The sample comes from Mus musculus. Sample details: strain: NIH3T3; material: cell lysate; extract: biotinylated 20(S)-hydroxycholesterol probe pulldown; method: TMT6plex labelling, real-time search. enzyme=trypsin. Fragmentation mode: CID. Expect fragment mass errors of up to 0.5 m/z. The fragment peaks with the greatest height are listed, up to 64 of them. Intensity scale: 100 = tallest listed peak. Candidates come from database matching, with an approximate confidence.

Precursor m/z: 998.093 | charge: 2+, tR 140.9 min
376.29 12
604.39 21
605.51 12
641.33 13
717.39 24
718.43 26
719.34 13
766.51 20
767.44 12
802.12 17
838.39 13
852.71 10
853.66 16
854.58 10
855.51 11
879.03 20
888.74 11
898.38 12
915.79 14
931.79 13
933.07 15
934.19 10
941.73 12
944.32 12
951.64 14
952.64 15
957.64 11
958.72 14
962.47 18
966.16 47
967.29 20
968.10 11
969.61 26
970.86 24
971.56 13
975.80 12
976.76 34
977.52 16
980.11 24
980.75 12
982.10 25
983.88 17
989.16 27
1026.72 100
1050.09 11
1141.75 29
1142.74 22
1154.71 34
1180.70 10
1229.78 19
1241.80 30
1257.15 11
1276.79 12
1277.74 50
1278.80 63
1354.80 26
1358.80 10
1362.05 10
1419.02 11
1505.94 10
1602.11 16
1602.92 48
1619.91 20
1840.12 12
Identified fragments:
  376.29 y1
  641.33 b6
  941.73 y16(2+)
  951.64 b9-H2O
  969.61 b9
  989.16 precursor-H2O(2+)
  1026.72 y8
  1154.71 y9
  1241.80 y10
  1354.80 y11
  1602.92 b16-NH3
  1619.91 b16
Peptide matches:
1. LQVSNVLSQPLAQAAVK[+229.1629] (confidence 70%)
2. anything else (confidence 30%)